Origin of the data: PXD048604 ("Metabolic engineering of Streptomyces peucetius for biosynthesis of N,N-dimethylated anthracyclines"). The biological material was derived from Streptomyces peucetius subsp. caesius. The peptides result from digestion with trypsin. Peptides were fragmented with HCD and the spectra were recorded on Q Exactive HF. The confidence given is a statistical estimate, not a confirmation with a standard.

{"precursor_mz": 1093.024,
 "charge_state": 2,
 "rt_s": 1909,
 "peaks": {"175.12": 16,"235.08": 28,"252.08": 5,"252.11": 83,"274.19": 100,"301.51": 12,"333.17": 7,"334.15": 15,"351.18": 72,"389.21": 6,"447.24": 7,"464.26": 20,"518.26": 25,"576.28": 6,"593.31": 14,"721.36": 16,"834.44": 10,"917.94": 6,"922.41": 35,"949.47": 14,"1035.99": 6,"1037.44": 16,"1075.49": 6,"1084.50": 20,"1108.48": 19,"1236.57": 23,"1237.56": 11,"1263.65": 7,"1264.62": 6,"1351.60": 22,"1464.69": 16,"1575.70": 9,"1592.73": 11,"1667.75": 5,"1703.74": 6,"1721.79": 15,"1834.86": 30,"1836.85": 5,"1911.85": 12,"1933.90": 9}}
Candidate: NHVLEQLDKADSTTDEDVR (confidence 0.99)
Calculated mass: 2184.0295 Da
Intensity explained: 93%
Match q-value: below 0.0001
From protein: NAD(P)/FAD-dependent oxidoreductase (OGH68_14210, A0ABY6I8F8)
Location: 143-161
Measured neutral mass: 2184.033 Da
Residues whose order the peaks leave open: S12-D15
Identified fragments:
* 175.12 = y1
* 274.19 = y2
* 389.21 = y3
* 518.26 = y4
* 922.41 = y8
* 1037.44 = y9
* 1108.48 = y10
* 1236.57 = y11
* 1351.60 = y12
* 1464.69 = y13
* 1592.73 = y14
* 1721.79 = y15
* 1834.86 = y16
* 917.94 = y16^2+
* 1933.90 = y17
* 1035.99 = y18^2+
* 252.11 = b2
* 351.18 = b3
* 464.26 = b4
* 593.31 = b5
* 721.36 = b6
* 834.44 = b7
* 949.47 = b8
* 1263.65 = b11
* 1911.85 = b17
* 1575.70 = y14-NH3
* 1703.74 = y15-H2O
* 235.08 = b2-NH3
* 333.17 = b3-H2O
* 334.15 = b3-NH3
* 447.24 = b4-NH3
* 576.28 = b5-NH3
* 1084.50 = p-NH3^2+